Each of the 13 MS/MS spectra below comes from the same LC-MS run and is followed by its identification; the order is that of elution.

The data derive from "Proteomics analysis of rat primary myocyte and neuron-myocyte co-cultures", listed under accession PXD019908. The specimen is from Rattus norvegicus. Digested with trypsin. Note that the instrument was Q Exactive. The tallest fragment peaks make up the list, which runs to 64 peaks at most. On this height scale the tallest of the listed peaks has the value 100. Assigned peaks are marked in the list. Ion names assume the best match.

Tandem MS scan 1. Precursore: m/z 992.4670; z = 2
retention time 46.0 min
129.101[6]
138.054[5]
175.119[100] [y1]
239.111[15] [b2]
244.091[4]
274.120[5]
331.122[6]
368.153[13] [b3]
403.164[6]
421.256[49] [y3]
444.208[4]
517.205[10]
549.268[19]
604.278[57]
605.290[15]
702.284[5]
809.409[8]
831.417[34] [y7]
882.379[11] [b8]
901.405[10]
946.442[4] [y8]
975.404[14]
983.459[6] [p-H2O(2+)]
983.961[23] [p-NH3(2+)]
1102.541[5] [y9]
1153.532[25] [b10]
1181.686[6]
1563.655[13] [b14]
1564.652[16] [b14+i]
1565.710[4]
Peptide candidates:
* THESQALDRDHSADVFR - 90%

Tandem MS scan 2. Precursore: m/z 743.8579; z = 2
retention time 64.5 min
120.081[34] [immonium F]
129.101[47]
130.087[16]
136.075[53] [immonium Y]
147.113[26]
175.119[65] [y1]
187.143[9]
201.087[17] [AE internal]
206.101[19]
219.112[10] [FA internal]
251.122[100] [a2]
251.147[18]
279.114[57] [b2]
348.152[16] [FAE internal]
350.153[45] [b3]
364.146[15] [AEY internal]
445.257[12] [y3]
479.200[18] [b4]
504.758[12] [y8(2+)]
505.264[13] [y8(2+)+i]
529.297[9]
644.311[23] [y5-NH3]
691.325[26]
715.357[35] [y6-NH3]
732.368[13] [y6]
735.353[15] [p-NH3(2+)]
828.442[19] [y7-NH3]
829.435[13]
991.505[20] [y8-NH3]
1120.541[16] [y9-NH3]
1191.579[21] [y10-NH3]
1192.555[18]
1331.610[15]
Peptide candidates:
* MFAEYLASENRR - 99%

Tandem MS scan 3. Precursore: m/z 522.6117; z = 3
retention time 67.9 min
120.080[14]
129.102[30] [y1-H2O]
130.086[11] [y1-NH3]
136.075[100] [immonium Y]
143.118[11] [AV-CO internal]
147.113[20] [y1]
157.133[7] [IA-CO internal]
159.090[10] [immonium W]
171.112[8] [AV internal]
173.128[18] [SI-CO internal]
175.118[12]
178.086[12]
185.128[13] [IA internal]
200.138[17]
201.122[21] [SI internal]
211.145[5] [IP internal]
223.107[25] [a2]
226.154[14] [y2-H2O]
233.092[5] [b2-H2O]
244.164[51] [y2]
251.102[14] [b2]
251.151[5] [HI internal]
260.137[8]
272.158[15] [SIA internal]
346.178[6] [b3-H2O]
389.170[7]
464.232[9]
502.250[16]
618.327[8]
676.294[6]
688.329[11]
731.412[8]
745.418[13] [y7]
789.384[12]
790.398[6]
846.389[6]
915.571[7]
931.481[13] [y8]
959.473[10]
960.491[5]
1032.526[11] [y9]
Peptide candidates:
* YSIAVTWGGHHIPK - 90%

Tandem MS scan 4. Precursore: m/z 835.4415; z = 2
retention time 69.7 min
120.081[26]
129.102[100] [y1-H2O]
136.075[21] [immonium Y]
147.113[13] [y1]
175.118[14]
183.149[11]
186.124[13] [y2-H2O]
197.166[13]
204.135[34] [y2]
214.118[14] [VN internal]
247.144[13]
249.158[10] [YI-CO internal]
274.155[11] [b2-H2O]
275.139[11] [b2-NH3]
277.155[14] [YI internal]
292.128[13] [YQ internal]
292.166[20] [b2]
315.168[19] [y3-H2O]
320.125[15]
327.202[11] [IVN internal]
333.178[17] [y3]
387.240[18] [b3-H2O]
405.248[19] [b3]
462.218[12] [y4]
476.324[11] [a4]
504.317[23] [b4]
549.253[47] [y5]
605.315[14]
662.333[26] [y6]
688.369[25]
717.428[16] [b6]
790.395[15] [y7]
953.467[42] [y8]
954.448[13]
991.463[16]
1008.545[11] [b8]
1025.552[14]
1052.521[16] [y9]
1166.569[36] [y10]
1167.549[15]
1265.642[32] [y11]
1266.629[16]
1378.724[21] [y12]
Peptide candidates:
* KYIVNVYQISEEGK - 99%

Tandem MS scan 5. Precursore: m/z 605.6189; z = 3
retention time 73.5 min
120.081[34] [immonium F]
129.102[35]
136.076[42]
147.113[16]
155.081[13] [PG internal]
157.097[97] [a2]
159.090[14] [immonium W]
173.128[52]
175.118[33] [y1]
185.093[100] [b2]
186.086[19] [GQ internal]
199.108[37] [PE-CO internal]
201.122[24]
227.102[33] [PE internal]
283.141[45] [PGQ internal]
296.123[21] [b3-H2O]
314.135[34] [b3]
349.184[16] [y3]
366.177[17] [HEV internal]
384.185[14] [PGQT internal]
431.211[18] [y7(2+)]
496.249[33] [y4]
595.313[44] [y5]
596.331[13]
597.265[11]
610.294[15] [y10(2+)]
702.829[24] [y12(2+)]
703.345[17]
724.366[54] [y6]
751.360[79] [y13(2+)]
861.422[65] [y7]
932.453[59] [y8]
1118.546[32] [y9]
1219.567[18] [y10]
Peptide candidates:
* SPEPGQTWAHEVFSSR - 99%

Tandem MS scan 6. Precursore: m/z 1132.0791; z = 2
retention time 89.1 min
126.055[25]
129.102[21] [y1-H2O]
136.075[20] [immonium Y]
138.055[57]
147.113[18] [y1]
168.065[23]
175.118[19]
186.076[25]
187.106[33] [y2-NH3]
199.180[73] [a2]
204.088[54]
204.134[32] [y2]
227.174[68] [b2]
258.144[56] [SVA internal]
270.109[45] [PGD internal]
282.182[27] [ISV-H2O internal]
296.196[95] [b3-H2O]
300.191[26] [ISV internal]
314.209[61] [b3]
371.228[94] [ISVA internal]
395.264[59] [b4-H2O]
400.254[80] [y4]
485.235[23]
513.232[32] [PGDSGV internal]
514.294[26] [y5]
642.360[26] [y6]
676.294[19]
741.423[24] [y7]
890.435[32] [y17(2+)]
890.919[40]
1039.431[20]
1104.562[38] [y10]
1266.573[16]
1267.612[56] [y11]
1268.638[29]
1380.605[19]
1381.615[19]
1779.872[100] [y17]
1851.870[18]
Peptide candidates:
* IISVAPGDSGVYSFEVQNPVGK - 99%

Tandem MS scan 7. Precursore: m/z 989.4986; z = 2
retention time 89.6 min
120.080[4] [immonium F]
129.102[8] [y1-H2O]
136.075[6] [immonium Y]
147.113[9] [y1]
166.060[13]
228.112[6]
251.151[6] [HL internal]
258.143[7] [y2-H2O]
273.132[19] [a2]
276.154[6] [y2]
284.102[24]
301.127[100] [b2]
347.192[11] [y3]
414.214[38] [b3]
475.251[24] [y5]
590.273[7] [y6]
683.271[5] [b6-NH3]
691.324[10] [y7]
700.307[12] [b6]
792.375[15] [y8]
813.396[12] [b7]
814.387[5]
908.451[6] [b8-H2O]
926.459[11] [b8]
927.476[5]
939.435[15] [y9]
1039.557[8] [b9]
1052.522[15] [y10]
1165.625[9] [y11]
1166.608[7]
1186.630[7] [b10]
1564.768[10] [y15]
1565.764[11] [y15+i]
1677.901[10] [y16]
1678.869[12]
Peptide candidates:
* YHLGNDIILFTTDGAAEK - 99%

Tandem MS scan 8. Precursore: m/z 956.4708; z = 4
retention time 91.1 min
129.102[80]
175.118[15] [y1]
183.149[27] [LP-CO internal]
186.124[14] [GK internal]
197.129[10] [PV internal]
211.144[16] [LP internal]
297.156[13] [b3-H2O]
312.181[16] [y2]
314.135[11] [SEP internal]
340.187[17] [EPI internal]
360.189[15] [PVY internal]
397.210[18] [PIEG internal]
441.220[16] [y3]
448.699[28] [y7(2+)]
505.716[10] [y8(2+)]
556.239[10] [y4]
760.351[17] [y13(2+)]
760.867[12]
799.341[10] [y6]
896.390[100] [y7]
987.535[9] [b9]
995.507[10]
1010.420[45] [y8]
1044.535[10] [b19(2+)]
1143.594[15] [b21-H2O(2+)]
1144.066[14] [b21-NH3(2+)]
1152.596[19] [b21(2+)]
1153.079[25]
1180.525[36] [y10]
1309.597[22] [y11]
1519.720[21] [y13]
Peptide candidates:
* EGKPVYISLPHFLHASPDVSEPIEGLNPNEDEHR - 90%

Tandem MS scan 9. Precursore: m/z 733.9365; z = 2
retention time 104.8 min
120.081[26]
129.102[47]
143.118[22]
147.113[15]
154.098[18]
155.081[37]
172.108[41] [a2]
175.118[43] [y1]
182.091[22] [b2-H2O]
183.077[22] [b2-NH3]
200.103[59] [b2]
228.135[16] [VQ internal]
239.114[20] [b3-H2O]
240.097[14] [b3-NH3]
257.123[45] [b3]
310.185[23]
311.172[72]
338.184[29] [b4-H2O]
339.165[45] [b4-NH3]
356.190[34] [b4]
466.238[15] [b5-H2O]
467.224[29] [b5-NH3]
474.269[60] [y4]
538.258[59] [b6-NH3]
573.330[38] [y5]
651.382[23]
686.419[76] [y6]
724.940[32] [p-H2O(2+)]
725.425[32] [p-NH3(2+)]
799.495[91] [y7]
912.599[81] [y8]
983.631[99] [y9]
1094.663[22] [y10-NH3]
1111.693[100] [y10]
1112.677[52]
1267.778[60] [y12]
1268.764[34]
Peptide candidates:
* QAGVQALILVGLER - 99%

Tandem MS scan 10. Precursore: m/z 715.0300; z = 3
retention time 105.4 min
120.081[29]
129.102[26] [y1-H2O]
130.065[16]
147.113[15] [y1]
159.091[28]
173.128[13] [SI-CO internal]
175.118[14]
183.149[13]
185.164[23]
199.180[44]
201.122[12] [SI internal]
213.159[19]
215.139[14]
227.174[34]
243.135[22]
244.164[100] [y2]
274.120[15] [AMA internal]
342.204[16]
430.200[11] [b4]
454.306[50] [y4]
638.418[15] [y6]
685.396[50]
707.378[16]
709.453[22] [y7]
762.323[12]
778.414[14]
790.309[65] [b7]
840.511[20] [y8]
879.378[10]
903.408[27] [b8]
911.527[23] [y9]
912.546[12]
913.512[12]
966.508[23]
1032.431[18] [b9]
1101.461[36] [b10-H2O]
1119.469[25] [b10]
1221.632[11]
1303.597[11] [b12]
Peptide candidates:
* RGTDEC[+57.0215]AIESIAMAAIPIPK - 99%

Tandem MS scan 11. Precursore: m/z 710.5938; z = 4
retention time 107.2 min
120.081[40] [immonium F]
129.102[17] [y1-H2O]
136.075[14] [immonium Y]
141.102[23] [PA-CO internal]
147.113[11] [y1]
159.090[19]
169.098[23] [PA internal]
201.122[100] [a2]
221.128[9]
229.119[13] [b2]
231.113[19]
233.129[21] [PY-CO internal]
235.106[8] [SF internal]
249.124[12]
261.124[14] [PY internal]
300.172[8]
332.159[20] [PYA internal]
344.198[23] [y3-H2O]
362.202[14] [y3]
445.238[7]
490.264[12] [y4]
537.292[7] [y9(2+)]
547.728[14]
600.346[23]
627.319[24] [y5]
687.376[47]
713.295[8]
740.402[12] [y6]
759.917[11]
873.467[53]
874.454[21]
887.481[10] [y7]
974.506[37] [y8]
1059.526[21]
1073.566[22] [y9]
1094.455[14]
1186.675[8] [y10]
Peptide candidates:
* DLPAMDKDSFSDPYAIVSFLHQSQK - 90%

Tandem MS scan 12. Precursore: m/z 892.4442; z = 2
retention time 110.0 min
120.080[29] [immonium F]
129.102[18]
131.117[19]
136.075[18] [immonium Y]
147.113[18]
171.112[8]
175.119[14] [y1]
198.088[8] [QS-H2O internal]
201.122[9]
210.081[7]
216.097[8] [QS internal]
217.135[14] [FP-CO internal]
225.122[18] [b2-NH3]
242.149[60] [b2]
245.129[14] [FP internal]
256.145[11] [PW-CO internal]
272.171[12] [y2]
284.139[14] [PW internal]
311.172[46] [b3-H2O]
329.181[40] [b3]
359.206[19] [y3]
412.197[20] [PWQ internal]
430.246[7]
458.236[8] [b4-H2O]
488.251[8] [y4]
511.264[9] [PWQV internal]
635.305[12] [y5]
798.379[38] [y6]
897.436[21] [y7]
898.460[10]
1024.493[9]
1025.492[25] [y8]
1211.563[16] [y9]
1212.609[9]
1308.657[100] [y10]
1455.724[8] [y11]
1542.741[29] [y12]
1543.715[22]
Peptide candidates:
* IQSFPWQVYFESPR - 99%

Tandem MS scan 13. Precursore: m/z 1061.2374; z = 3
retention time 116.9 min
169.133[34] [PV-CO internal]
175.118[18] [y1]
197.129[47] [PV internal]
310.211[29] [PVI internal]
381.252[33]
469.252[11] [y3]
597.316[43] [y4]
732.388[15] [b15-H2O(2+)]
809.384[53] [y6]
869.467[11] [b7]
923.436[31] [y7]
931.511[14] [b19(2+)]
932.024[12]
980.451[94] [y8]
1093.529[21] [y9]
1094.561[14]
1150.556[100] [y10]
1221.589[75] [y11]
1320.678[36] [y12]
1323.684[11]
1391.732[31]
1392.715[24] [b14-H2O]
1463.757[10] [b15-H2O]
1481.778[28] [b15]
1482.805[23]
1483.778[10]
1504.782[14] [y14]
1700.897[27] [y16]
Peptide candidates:
* MKYPHLVAGALAASAPVIAVAGLGNPDQFFR - 90%